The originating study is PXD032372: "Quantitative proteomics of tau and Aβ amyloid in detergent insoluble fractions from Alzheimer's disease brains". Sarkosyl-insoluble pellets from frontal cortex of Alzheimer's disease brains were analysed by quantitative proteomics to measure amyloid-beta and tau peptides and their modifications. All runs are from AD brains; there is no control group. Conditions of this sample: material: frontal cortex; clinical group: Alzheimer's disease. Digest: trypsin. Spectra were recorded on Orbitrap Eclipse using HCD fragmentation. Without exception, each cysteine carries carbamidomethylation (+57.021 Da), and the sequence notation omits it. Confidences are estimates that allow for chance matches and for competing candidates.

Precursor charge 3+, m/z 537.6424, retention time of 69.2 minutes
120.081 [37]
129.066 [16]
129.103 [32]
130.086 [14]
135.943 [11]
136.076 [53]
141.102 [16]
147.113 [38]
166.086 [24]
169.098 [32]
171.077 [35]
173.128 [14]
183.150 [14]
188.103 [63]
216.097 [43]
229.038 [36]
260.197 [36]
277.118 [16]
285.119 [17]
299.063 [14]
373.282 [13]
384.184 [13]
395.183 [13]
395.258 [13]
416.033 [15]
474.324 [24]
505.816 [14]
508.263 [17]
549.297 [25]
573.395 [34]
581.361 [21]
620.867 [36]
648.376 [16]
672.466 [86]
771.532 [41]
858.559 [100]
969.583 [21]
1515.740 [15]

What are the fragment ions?
147.113: y1 | 260.197: y2 | 373.282: y3 | 573.395: y5 | 672.466: y6 | 771.532: y7 | 858.559: y8 | 129.103: y1-H2O | 130.086: y1-NH3 | 620.867: y11-H2O++

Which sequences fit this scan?
[Gln->pyro-Glu]-QQLERDSVVLSLLK - confident

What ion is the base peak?
Ion y8 is the peak at m/z 858.559: the last 8 residues (SVVLSLLK), charge 1+.

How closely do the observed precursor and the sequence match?
theoretical_mz=537.6419; error=+0.9 ppm.

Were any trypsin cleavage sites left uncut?
1 in total, after R5.

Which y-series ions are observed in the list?
y1, y2, y3, y5, y6, y7 and y8.